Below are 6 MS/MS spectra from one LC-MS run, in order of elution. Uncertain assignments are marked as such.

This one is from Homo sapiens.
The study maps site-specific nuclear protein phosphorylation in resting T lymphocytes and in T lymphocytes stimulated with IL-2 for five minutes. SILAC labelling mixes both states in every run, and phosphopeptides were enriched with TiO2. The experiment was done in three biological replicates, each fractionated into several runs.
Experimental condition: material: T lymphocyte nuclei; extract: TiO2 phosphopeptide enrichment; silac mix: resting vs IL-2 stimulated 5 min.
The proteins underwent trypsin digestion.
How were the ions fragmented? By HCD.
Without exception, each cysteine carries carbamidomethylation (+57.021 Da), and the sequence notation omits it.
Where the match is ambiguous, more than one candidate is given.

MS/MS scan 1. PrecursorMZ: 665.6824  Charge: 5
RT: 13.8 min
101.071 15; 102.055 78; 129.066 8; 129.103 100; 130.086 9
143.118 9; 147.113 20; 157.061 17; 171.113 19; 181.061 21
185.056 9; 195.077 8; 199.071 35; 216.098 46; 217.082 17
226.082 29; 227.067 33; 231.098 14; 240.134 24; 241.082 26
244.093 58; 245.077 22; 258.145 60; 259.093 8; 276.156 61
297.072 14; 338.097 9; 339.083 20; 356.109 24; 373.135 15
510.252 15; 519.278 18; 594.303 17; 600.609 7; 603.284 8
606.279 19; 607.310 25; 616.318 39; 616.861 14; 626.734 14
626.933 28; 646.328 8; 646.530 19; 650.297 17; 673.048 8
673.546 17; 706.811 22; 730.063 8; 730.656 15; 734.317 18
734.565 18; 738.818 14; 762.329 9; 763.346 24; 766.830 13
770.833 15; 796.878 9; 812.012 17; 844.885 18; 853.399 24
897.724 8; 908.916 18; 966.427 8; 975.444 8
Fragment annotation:
m/z 147.113: y1 +K
m/z 276.156: y2 +E
m/z 519.278: y4 +KD
m/z 763.346: y6 +ED
m/z 510.252: y9++ +AGK
m/z 603.284: y11++ +GE
m/z 853.399: y15++
m/z 650.297: y17+++ +DQ
m/z 616.861: y26^5
m/z 244.093: b2 +NE
m/z 373.135: b3 +E
m/z 129.103: y1-H2O
m/z 130.086: y1-NH3
m/z 258.145: y2-H2O
m/z 844.885: y15-NH3++
m/z 908.916: y16-NH3++
m/z 966.427: y17-NH3++
m/z 226.082: b2-H2O
m/z 227.067: b2-NH3
m/z 356.109: b3-NH3
m/z 216.098: a2
m/z 101.071: imm Q
m/z 102.055: imm E
Possible peptides:
  NEEEDQKEDEEDQNEEKGEAGKEDKDEK isolated at M+1 - very likely
Share of listed intensity explained: 52%; Protein match: High mobility group nucleosome-binding domain-containing protein 5 (HMGN5, P82970)

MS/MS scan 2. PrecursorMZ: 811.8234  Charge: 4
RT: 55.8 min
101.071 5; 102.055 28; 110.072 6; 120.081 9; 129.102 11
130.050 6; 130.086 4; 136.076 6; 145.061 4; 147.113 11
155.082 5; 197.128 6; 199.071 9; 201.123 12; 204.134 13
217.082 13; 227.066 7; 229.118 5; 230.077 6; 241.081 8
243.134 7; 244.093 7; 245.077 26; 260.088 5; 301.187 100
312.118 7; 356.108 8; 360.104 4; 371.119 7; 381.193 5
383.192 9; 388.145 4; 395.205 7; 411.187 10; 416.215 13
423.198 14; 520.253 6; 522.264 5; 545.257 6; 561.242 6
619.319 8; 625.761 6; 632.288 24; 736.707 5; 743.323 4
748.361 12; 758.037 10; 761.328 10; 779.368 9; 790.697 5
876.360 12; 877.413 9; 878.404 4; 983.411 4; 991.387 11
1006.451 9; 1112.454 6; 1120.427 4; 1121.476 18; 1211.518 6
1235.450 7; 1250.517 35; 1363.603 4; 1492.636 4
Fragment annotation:
m/z 147.113: y1 +K
m/z 204.134: y2 +G
m/z 301.187: y3 +P
m/z 416.215: y4 +D
m/z 545.257: y5 +E
m/z 632.288: y6 +S
m/z 761.328: y7 +E
m/z 876.360: y8 +D
m/z 991.387: y9 +D
m/z 1120.427: y10 +E
m/z 1235.450: y11 +D
m/z 229.118: b2 +DL
m/z 423.198: b4 +GH
m/z 520.253: b5 +P
m/z 619.319: b6 +V
m/z 748.361: b7 +E
m/z 877.413: b8 +E
m/z 1006.451: b9 +E
m/z 1121.476: b10 +D
m/z 561.242: b10++
m/z 1250.517: b11 +E
m/z 625.761: b11++
m/z 1363.603: b12 +L
m/z 1492.636: b13 +E
m/z 129.102: y1-H2O
m/z 130.086: y1-NH3
m/z 743.323: y7-H2O
m/z 201.123: a2
m/z 395.205: a4
m/z 145.061: int(SG)
m/z 155.082: int(PG)
m/z 197.128: int(PV)
m/z 199.071: int(ES-H2O)
m/z 217.082: int(ES)
m/z 227.066: int(ED-H2O)
m/z 243.134: int(EL)
m/z 244.093: int(DQ)
m/z 245.077: int(ED)
m/z 260.088: int(SGD)
m/z 360.104: int(DED)
m/z 388.145: int(SGDQ)
m/z 101.071: imm Q
m/z 102.055: imm E
m/z 110.072: imm H
Possible peptides:
  DLGHPVEEEDELESGDQEDEDDESEDPGK isolated at M+1 - very likely
Share of listed intensity explained: 79%; Protein match: General vesicular transport factor p115 (USO1, O60763)

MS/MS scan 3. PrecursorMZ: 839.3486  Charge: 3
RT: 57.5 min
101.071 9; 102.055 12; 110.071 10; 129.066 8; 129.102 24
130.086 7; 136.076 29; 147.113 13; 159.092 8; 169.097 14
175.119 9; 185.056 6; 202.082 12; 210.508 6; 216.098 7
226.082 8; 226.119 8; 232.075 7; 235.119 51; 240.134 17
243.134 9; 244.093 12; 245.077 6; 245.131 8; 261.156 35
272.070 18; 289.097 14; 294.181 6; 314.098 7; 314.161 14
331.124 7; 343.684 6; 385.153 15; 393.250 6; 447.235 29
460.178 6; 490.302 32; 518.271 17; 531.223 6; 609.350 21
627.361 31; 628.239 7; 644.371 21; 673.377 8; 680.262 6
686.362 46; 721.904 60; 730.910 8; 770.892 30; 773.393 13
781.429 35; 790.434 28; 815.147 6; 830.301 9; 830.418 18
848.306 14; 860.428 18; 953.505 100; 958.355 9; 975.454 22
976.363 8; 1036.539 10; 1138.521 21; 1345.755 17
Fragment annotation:
m/z 147.113: y1 +K
m/z 261.156: y2 +N
m/z 447.235: y3 +W
m/z 518.271: y4 +A
m/z 686.362: y6 +PA
m/z 343.684: y6++
m/z 773.393: y7 +S
m/z 860.428: y8 +S
m/z 975.454: y9 +D
m/z 1138.521: y10 +Y
m/z 289.097: b2 +QC
m/z 531.223: b4 +LE
m/z 848.306: b7 +DSD
m/z 976.363: b9 +AG
m/z 129.102: y1-H2O
m/z 130.086: y1-NH3
m/z 272.070: b2-NH3
m/z 385.153: b3-NH3
m/z 628.239: b5-H2O
m/z 830.301: b7-H2O
m/z 958.355: b9-H2O
m/z 101.071: a1
m/z 216.098: int(GAS)
m/z 240.134: int(PAA)
m/z 244.093: int(DAG)
m/z 331.124: int(SNE)
m/z 102.055: imm E
m/z 136.076: imm Y
m/z 159.092: imm W
Possible peptides:
  QCLEDSDAGASNEYDSSPAAWNK isolated at M+1 - very likely
Share of listed intensity explained: 42%; Protein match: ATP-dependent DNA helicase Q1 (RECQL, P46063)

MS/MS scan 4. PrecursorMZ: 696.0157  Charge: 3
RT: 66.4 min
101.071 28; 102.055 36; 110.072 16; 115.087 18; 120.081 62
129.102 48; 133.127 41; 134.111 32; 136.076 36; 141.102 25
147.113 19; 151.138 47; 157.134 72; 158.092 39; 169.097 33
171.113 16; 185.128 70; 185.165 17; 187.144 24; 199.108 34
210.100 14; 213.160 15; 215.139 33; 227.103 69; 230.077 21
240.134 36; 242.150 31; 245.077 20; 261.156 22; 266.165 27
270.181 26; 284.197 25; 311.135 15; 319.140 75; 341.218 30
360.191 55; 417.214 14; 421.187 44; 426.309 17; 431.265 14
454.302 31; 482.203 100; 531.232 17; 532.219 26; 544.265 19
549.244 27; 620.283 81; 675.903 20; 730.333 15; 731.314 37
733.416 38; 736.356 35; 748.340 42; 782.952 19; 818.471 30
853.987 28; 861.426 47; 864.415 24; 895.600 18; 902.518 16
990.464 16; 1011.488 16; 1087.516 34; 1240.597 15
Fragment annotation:
m/z 147.113: y1 +K
m/z 261.156: y2 +N
m/z 421.187: y3 +C
m/z 549.244: y4 +Q
m/z 620.283: y5 +A
m/z 748.340: y6 +Q
m/z 861.426: y7 +I
m/z 990.464: y8 +E
m/z 1087.516: y9 +P
m/z 544.265: y9++
m/z 185.128: b2 +AL
m/z 284.197: b3 +V
m/z 341.218: b4 +G
m/z 454.302: b5 +L
m/z 129.102: y1-H2O
m/z 531.232: y4-H2O
m/z 532.219: y4-NH3
m/z 731.314: y6-NH3
m/z 157.134: a2
m/z 426.309: a5
m/z 270.181: int(LVG)
m/z 101.071: imm Q
m/z 102.055: imm E
Possible peptides:
  ALVGLVNDESPEIQAQCNK isolated at M+1 - very likely
Share of listed intensity explained: 39%; Protein match: TELO2-interacting protein 1 homolog (TTI1, O43156)

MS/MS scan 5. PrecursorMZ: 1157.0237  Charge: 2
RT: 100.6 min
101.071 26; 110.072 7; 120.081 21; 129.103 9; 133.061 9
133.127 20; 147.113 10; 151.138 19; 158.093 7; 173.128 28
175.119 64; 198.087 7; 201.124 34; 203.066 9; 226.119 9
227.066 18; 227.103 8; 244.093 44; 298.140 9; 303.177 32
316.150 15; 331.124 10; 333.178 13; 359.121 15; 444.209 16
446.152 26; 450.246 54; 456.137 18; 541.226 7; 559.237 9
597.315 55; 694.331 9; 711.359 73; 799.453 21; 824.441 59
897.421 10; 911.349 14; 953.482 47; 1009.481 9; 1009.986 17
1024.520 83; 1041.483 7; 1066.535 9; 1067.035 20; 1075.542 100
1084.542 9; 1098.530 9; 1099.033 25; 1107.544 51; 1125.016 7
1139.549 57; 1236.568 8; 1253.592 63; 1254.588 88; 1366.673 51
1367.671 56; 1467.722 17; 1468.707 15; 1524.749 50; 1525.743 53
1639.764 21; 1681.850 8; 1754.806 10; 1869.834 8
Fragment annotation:
m/z 175.119: y1 +R
m/z 303.177: y2 +Q
m/z 450.246: y3 +F
m/z 597.315: y4 +F
m/z 711.359: y5 +N
m/z 824.441: y6 +L
m/z 953.482: y7 +E
m/z 1024.520: y8 +A
m/z 1139.549: y9 +D
m/z 1253.592: y10 +N
m/z 1366.673: y11 +L
m/z 1467.722: y12 +T
m/z 1524.749: y13 +G
m/z 1639.764: y14 +D
m/z 201.124: b2 +IS
m/z 316.150: b3 +D
m/z 444.209: b4 +Q
m/z 559.237: b5 +D
m/z 158.093: y1-NH3
m/z 694.331: y5-NH3
m/z 1236.568: y10-NH3
m/z 298.140: b3-H2O
m/z 541.226: b5-H2O
m/z 173.128: a2
m/z 203.066: int(SD)
m/z 244.093: int(DQ)
m/z 331.124: int(SDQ)
m/z 359.121: int(DQD)
m/z 446.152: int(SDQD)
m/z 101.071: imm Q
m/z 120.081: imm F
m/z 1254.588: y10 M+1
m/z 1367.671: y11 M+1
m/z 1525.743: y13 M+1
Possible peptides:
  ISDQDNDGTLNDAELNFFQR isolated at M+1 - toss-up
  ISDQDN(deam)DGTLNDAELNFFQR - long shot
Deamidation and a 13C precursor both add about 1 Da.
Protein match: Mitochondrial Rho GTPase 1 (RHOT1, Q8IXI2)

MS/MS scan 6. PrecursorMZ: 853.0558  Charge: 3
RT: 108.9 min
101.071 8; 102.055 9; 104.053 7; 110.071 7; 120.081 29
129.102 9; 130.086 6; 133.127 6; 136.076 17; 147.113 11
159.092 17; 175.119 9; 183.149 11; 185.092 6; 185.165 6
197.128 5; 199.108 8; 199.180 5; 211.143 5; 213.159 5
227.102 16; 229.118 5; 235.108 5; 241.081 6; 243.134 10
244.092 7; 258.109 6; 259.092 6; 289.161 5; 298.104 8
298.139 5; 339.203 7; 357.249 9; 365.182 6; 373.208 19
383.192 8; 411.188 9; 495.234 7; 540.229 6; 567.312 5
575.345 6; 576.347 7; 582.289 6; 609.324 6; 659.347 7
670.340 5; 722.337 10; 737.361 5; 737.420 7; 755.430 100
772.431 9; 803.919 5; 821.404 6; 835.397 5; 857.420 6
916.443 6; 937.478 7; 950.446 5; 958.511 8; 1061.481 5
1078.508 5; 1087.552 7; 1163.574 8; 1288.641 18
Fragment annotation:
m/z 147.113: y1 +K
m/z 373.208: y3 +PE
m/z 722.337: y6 +SFD
m/z 821.404: y7 +V
m/z 950.446: y8 +E
m/z 1078.508: y9 +Q
m/z 1288.641: y11 +PI
m/z 298.104: b3 +(pyro)-QGE
m/z 411.188: b4 +L
m/z 540.229: b5 +E
m/z 129.102: y1-H2O
m/z 130.086: y1-NH3
m/z 1061.481: y9-NH3
m/z 383.192: a4
m/z 339.203: int(PIQ)
m/z 567.312: int(PIQEV)
m/z 101.071: imm Q
m/z 102.055: imm E
m/z 120.081: imm F
Possible peptides:
  (pyro)-QGELEEEDENLPIQEVSFDPEK - very likely
Share of listed intensity explained: 30%; Protein match: Probable E3 ubiquitin-protein ligase HERC1 (HERC1, Q15751)